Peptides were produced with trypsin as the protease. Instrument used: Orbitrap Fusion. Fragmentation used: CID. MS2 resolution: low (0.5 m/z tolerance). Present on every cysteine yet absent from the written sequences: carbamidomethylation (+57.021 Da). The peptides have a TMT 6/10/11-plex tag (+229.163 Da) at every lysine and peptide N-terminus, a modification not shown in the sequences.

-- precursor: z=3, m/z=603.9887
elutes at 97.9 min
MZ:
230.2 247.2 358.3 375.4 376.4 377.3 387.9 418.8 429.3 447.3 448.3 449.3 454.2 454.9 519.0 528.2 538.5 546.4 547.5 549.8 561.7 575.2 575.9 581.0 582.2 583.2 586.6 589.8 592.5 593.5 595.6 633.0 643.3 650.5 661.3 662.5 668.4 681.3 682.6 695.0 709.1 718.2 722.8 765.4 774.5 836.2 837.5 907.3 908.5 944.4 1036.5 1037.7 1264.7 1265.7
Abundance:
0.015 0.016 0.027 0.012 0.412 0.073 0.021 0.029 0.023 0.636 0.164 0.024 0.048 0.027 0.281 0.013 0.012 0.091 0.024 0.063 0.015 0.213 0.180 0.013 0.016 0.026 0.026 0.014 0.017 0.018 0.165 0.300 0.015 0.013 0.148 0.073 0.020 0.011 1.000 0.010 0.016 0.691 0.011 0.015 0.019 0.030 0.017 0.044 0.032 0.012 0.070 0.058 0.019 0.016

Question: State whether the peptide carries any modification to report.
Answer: Yes, record oxidation on M2.

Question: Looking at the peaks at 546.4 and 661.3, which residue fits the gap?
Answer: The observed gap, 114.9, agrees with the residue mass of aspartate (D), 115.0.

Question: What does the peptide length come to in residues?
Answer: Number of residues: 12.

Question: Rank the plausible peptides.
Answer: CM[Oxidation]LDAAEIDVAK, secure, 99%

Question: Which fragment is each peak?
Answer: {"y1-H2O+": 358.3, "y1+": 376.4, "y1+ isotope": 377.3, "y5++": 387.9, "b5++": 418.8, "y2-H2O+": 429.3, "y2+": 447.3, "y2+ isotope": 448.3, "b6++": 454.2, "b7++": 519.0, "y3+": 546.4, "y3+ isotope": 547.5, "b8++": 575.2, "b9++": 633.0, "y4+": 661.3, "y4+ isotope": 662.5, "b10++": 682.6, "b11++": 718.2, "b5+": 836.2, "b6+": 907.3, "b7+": 1036.5}

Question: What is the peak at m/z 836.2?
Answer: Peak at m/z 836.2, assigned b5+: the first 5 residues (CMLDA), charge 1+.

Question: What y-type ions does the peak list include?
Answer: y1, y2, y3, y4 and y5.

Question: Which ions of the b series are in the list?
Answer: b5, b6, b7, b8, b9, b10 and b11.